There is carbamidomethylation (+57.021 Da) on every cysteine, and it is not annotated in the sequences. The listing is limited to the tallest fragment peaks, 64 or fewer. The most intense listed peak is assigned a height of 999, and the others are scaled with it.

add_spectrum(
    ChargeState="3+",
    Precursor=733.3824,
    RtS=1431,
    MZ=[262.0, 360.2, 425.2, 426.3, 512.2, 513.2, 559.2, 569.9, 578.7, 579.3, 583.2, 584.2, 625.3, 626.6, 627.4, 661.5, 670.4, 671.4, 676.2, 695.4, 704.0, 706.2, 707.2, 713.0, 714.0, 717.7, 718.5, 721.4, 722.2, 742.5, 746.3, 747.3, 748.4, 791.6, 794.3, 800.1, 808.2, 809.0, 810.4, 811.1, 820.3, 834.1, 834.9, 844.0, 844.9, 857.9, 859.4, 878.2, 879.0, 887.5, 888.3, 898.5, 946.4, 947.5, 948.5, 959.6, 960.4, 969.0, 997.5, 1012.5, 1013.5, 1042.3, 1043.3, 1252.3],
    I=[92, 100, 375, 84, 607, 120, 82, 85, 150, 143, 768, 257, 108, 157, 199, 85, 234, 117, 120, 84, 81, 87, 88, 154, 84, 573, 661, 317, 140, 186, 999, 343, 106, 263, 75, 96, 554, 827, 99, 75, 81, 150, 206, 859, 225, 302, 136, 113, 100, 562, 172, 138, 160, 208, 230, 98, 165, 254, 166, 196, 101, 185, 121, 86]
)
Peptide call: FGVVYHPIEPLSLYASYSR [99%]
PTMs: none | Elemental formula: C105H152N24O28 | Theoretical neutral mass: 2197.1208 Da | Error: +2.1 ppm | Explained intensity: 50% | Backbone bonds with an ion: 11 of 18 | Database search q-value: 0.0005 | Precursor neutral mass: 2197.125 Da | Residues whose order the peaks leave open: F1-G2, Y5-E9, P10-L11
Matched peaks:
mz,ion
262.0,y2+
425.2,y3+
426.3,y3+ M+1
512.2,y4+
513.2,y4+ M+1
578.7,y10++
583.2,y5+
584.2,y5+ M+1
661.5,b12-H2O++
670.4,b12++
746.3,y6+
747.3,y6+ M+1
808.2,b14++
834.9,b15-H2O++
844.0,b15++
859.4,y7+
887.5,b16++
898.5,y15++
946.4,y8+
969.0,b17++
997.5,y17++
1012.5,b18++

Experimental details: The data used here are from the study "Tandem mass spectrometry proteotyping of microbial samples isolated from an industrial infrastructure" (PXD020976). Enzyme: trypsin. The instrument used was LTQ Orbitrap. Fragment masses are of low resolution, good to about 0.5 m/z.